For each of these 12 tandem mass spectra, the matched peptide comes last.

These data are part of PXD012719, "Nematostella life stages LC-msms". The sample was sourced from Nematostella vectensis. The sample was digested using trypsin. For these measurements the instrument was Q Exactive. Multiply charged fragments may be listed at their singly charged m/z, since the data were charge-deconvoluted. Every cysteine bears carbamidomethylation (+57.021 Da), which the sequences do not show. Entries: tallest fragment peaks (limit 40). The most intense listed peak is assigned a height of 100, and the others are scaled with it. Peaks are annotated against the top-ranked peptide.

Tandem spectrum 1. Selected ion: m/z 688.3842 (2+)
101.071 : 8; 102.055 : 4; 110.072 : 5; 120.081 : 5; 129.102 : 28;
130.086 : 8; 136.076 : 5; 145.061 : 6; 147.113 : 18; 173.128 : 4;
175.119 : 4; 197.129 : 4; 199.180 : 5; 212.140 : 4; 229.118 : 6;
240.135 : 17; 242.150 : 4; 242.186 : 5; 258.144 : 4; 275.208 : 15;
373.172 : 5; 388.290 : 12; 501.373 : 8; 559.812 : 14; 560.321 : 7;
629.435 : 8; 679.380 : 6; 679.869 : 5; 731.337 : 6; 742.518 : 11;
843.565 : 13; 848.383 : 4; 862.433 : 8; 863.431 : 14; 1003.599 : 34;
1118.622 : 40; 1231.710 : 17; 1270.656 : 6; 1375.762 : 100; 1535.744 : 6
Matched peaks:
147.113 → y_1+ +K
275.208 → y_2+ +K
388.290 → y_3+ +L
501.373 → y_4+ +I
629.435 → y_5+ +Q
742.518 → y_6+ +I
843.565 → y_7+ +T
1003.599 → y_8+ +C
1118.622 → y_9+ +D
559.812 → y_9++
1231.710 → y_10+ +I
145.061 → b_2+ +GS
258.144 → b_3+ +I
373.172 → b_4+ +D
129.102 → y_1-H2O+
130.086 → y_1-NH3+
240.135 → b_3-H2O+
679.380 → prec-H2O++
679.869 → prec-NH3++
1375.762 → prec+
229.118 → int(ID)
242.150 → int(IQ)
242.186 → int(LK)
101.071 → Imm-Q
Assignment: GSIDCTIQILKK [high, 99%]
Theoretical neutral mass: 1374.7541 Da
Backbone bonds with an ion: 10 of 11

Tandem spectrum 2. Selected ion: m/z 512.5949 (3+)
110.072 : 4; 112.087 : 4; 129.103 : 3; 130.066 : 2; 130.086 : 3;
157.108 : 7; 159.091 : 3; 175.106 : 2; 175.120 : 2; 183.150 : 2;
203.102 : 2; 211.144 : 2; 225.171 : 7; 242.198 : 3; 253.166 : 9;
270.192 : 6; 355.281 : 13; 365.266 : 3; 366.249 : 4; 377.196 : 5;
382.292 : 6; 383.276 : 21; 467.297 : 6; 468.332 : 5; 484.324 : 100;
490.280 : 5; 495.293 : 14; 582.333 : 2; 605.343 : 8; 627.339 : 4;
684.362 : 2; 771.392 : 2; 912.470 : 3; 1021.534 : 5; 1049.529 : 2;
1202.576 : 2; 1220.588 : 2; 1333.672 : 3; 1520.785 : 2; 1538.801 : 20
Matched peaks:
175.120 → y_1+ +R
605.343 → y_5+
1220.588 → y_11+
1333.672 → y_12+ +L
203.102 → b_2+ +TT
157.108 → y_1-H2O+
490.280 → y_4-H2O+
1202.576 → y_11-H2O+
175.106 → a_2+
112.087 → Imm-R-NH3
Assignment: TTLEDGKADPVAYR [fairly high, 90%]
Theoretical neutral mass: 1534.7627 Da
Backbone bonds with an ion: 4 of 13
Protein: Probable glutamine--tRNA ligase (NEMVEDRAFT_v1g167786, A7S8N2)
Protein's organism: Nematostella vectensis

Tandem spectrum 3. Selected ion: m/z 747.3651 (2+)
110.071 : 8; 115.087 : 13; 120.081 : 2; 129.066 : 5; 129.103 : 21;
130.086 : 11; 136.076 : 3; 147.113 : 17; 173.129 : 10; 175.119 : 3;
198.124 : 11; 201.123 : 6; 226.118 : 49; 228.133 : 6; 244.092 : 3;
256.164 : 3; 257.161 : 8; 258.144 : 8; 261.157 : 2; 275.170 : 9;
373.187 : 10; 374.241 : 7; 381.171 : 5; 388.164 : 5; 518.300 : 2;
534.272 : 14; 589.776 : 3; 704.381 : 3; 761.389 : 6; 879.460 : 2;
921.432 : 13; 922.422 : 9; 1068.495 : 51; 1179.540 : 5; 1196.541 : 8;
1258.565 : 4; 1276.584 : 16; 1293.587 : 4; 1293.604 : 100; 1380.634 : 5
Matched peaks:
147.113 → y_1+ +K
275.170 → y_2+ +Q
374.241 → y_3+ +V
534.272 → y_4+ +C
761.389 → y_6+ +NL
921.432 → y_7+ +C
1068.495 → y_8+ +F
1196.541 → y_9+ +Q
1293.604 → y_10+ +P
1380.634 → y_11+ +S
201.123 → b_2+ +LS
129.103 → y_1-H2O+
130.086 → y_1-NH3+
257.161 → y_2-H2O+
258.144 → y_2-NH3+
1179.540 → y_9-NH3+
1276.584 → y_10-NH3+
173.129 → a_2+
198.124 → int(PQ-CO)
226.118 → int(PQ)
228.133 → int(NL)
373.187 → int(PQF)
388.164 → int(CNL)
120.081 → Imm-F
Assignment: LSPQFCNLCVQK [high, 99%]
Theoretical neutral mass: 1492.7167 Da
Backbone bonds with an ion: 10 of 11
Protein: Peflin (NEMVEDRAFT_v1g114642, A7SE04)
Protein's organism: Nematostella vectensis

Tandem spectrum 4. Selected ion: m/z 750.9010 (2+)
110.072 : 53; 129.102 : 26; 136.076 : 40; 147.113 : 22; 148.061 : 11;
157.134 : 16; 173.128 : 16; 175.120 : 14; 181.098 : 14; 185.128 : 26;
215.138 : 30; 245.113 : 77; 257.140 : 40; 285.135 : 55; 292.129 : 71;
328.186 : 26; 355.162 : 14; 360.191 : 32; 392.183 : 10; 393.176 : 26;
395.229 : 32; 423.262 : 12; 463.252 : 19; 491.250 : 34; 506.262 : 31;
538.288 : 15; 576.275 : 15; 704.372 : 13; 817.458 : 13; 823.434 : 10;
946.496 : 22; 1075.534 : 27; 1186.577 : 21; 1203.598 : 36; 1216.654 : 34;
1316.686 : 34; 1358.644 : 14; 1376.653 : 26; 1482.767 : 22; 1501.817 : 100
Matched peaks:
175.120 → y_1+ +R
576.275 → y_5+
704.372 → y_6+ +K
817.458 → y_7+ +I
946.496 → y_8+ +E
1075.534 → y_9+ +E
1203.598 → y_10+ +Q
1316.686 → y_11+ +I
185.128 → b_2+ +AL
1186.577 → y_10-NH3+
538.288 → b_5-NH3+
157.134 → a_2+
Assignment: ALIQEEIKNTGER [high, 99%]
Theoretical neutral mass: 1499.7944 Da
Backbone bonds with an ion: 8 of 12
Protein: histidine--tRNA ligase (NEMVEDRAFT_v1g185216, A7S3F9)
Protein's organism: Nematostella vectensis

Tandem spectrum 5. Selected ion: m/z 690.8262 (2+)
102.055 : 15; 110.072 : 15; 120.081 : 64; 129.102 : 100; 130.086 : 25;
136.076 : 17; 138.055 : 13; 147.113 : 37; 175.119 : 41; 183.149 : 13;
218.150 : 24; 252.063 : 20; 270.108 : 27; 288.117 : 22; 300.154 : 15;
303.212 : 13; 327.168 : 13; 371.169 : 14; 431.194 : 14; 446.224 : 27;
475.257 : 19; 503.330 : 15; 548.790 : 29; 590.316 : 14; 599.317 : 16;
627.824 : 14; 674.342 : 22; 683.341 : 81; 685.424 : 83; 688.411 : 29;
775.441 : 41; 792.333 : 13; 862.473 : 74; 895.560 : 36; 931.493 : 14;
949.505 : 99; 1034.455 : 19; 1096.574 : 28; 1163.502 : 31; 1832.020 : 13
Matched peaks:
147.113 → y_1+ +K
218.150 → y_2+ +A
792.333 → b_6+
1034.455 → b_8+ +LE
1163.502 → b_9+ +E
129.102 → y_1-H2O+
130.086 → y_1-NH3+
102.055 → Imm-E
136.076 → Imm-Y
Assignment: YRPDMELEEAK [fairly high, 90%]
Theoretical neutral mass: 1379.6391 Da
Backbone bonds with an ion: 4 of 10
Protein: Proteasome subunit beta (NEMVEDRAFT_v1g127396, A7SQB6)
Protein's organism: Nematostella vectensis

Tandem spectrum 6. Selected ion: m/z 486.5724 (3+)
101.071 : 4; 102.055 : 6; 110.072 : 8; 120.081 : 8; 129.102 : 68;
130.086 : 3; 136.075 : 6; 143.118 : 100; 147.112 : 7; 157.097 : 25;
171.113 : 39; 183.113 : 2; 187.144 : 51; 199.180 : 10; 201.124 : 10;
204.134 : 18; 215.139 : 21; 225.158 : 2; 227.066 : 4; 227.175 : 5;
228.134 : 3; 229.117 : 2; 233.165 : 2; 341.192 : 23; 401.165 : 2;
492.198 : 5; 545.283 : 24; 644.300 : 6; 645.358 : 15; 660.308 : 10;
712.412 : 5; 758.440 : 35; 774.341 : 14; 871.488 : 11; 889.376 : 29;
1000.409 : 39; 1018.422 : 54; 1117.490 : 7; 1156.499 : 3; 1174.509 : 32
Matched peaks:
147.112 → y_1+ +K
204.134 → y_2+ +G
341.192 → y_3+ +H
545.283 → y_5+ +GF
660.308 → y_6+ +D
889.376 → y_8+ +DN
1018.422 → y_9+ +E
1117.490 → y_10+ +V
1174.509 → y_11+ +G
644.300 → y_12++ +I
171.113 → b_2+ +GI
129.102 → y_1-H2O+
130.086 → y_1-NH3+
1000.409 → y_9-H2O+
1156.499 → y_11-H2O+
143.118 → a_2+
157.097 → int(GV)
199.180 → int(II-CO)
201.124 → int(VE-CO)
227.175 → int(II)
229.117 → int(VE)
401.165 → int(GVED)
102.055 → Imm-E
110.072 → Imm-H
120.081 → Imm-F
Assignment: GIIGVEDNDGFHGK [high, 99%]
Theoretical neutral mass: 1456.6947 Da
Backbone bonds with an ion: 10 of 13
Protein: transketolase (NEMVEDRAFT_v1g87200, A7RMW9)
Protein's organism: Nematostella vectensis

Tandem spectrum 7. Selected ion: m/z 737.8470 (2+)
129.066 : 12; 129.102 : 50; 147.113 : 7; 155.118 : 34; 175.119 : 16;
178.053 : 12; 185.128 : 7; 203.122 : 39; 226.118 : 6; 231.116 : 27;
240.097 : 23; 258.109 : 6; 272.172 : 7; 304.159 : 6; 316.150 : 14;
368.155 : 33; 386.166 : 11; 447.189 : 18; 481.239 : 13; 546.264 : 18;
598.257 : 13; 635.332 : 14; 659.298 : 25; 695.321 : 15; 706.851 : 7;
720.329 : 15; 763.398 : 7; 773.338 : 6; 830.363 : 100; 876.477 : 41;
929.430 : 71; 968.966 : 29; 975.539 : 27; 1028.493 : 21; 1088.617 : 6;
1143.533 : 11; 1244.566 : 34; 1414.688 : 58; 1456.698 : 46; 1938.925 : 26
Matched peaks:
175.119 → y_1+ +R
304.159 → y_2+ +E
659.298 → y_5+ +PEE
773.338 → y_6+ +N
830.363 → y_7+ +G
929.430 → y_8+ +V
1028.493 → y_9+ +V
1143.533 → y_10+ +D
1244.566 → y_11+ +T
231.116 → b_2+ +VM
447.189 → b_4+ +TD
546.264 → b_5+ +V
203.122 → a_2+
316.150 → int(TDV)
Assignment: VMTDVVGNPEEER [high, 99%]
Theoretical neutral mass: 1473.6770 Da
Backbone bonds with an ion: 9 of 12

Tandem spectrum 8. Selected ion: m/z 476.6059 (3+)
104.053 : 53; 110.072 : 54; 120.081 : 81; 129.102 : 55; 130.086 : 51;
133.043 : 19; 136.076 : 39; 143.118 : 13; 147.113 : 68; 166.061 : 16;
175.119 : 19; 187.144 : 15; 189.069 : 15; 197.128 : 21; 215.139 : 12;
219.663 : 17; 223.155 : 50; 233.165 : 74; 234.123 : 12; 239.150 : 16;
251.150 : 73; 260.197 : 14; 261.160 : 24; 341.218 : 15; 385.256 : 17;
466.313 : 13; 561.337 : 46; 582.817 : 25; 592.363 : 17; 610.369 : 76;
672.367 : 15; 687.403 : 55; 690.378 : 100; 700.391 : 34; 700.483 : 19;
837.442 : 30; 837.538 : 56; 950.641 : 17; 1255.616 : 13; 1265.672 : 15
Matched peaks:
147.113 → y_1+ +K
260.197 → y_2+ +L
187.144 → y_3++ +L
687.403 → y_6+ +GQE
466.313 → b_4+
610.369 → b_6+ +SG
129.102 → y_1-H2O+
130.086 → y_1-NH3+
239.150 → b_2-NH3+
120.081 → b_2-NH3++
592.363 → b_6-H2O+
104.053 → Imm-M
Assignment: VRPISGMGQELLK [high, 99%]
Theoretical neutral mass: 1426.7966 Da
Backbone bonds with an ion: 6 of 12
Protein: SH2 domain-containing protein (NEMVEDRAFT_v1g80195, A7RFH8)
Protein's organism: Nematostella vectensis

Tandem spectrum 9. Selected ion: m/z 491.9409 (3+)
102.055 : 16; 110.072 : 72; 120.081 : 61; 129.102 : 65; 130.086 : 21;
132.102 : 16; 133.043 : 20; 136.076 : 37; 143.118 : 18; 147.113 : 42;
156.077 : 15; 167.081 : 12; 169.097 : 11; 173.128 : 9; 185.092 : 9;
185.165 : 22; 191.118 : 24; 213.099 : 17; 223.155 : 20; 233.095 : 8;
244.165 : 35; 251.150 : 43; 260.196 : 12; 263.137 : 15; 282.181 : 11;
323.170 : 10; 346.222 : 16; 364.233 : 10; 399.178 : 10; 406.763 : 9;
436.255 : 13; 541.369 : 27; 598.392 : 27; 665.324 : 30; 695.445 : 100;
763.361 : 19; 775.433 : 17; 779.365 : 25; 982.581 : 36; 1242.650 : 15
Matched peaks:
147.113 → y_1+ +K
260.196 → y_2+ +I
541.369 → y_5+ +PAI
598.392 → y_6+ +G
695.445 → y_7+ +P
251.150 → b_2+ +HL
364.233 → b_3+ +L
665.324 → b_6+ +EGD
779.365 → b_7+ +N
129.102 → y_1-H2O+
130.086 → y_1-NH3+
346.222 → b_3-H2O+
223.155 → a_2+
169.097 → int(PA)
282.181 → int(PAI)
323.170 → int(PGPA)
436.255 → int(PGPAI)
102.055 → Imm-E
110.072 → Imm-H
Assignment: HLLEGDNPGPAIIK [high, 99%]
Theoretical neutral mass: 1472.7987 Da
Backbone bonds with an ion: 8 of 13
Protein: UspA domain-containing protein (NEMVEDRAFT_v1g237843, A7RFF6)
Protein's organism: Nematostella vectensis

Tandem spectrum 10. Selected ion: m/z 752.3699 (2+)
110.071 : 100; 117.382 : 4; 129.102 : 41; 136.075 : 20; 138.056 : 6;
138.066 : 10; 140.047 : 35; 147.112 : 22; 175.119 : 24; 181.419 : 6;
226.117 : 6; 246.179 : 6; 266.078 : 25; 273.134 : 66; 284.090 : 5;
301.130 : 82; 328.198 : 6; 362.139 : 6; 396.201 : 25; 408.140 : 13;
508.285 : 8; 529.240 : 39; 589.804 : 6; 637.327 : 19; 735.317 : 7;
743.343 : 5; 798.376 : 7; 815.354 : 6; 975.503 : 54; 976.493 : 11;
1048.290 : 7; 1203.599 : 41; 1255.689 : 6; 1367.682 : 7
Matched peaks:
147.112 → y_1+ +K
246.179 → y_2+ +V
975.503 → y_9+
1203.599 → y_11+ +LD
301.130 → b_2+ +HY
529.240 → b_4+ +LD
129.102 → y_1-H2O+
396.201 → b_3-H2O+
273.134 → a_2+
110.071 → Imm-H
136.075 → Imm-Y
Assignment: HYLDPSTEESVVK [fairly high, 90%]
Theoretical neutral mass: 1502.7253 Da
Backbone bonds with an ion: 4 of 12
Protein: Cullin family profile domain-containing protein (NEMVEDRAFT_v1g191273, A7SM65)
Protein's organism: Nematostella vectensis

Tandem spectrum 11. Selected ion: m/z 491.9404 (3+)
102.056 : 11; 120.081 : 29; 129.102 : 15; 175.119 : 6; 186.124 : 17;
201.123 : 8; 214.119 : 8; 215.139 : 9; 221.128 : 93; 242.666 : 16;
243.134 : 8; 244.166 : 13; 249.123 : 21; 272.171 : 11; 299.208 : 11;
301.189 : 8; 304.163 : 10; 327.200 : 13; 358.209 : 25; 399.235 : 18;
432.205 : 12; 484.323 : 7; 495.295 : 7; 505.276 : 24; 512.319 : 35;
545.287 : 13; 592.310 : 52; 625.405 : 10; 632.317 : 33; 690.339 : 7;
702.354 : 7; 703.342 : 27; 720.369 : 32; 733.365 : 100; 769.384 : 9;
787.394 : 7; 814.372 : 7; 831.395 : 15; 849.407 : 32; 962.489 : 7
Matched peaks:
244.166 → y_2+ +PK
301.189 → y_3+ +G
358.209 → y_4+ +G
505.276 → y_5+ +F
592.310 → y_6+ +S
720.369 → y_7+ +Q
849.407 → y_8+ +E
962.489 → y_9+ +I
186.124 → b_2+ +GK
399.235 → b_4+ +NV
512.319 → b_5+ +I
625.405 → b_6+ +I
129.102 → y_1-H2O+
702.354 → y_7-H2O+
703.342 → y_7-NH3+
831.395 → y_8-H2O+
495.295 → b_5-NH3+
272.171 → a_3+
484.323 → a_5+
214.119 → int(NV)
215.139 → int(IE-CO)
243.134 → int(IE)
327.200 → int(NVI)
102.056 → Imm-E
120.081 → Imm-F
Assignment: GKNVIIEQSFGGPK [high, 99%]
Theoretical neutral mass: 1472.7987 Da
Backbone bonds with an ion: 10 of 13
Protein: Heat shock protein 60 (NEMVEDRAFT_v1g178049, A7RHS7)
Protein's organism: Nematostella vectensis

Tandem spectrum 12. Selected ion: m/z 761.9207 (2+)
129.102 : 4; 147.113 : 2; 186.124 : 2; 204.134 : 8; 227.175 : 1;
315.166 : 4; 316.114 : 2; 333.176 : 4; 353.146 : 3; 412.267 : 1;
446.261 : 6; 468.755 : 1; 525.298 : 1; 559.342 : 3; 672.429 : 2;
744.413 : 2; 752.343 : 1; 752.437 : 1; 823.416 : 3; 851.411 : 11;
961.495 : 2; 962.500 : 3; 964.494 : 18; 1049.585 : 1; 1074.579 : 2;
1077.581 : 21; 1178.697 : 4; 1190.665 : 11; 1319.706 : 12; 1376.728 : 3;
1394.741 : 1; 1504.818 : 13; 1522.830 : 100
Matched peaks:
147.113 → y_1+ +K
204.134 → y_2+ +G
333.176 → y_3+ +E
446.261 → y_4+ +L
559.342 → y_5+ +L
672.429 → y_6+ +L
1178.697 → y_10+
752.343 → b_7+
851.411 → b_8+ +V
964.494 → b_9+ +L
1077.581 → b_10+ +L
1190.665 → b_11+ +L
1319.706 → b_12+ +E
1376.728 → b_13+ +G
129.102 → y_1-H2O+
186.124 → y_2-H2O+
315.166 → y_3-H2O+
823.416 → a_8+
1049.585 → a_10+
1522.830 → prec+
227.175 → int(LL)
Assignment: AGTDRHNVLLLEGK [high, 99%]
Theoretical neutral mass: 1521.8263 Da
Backbone bonds with an ion: 8 of 13
Protein: Protein DD3-3 (NEMVEDRAFT_v1g100529, A7S197)
Protein's organism: Nematostella vectensis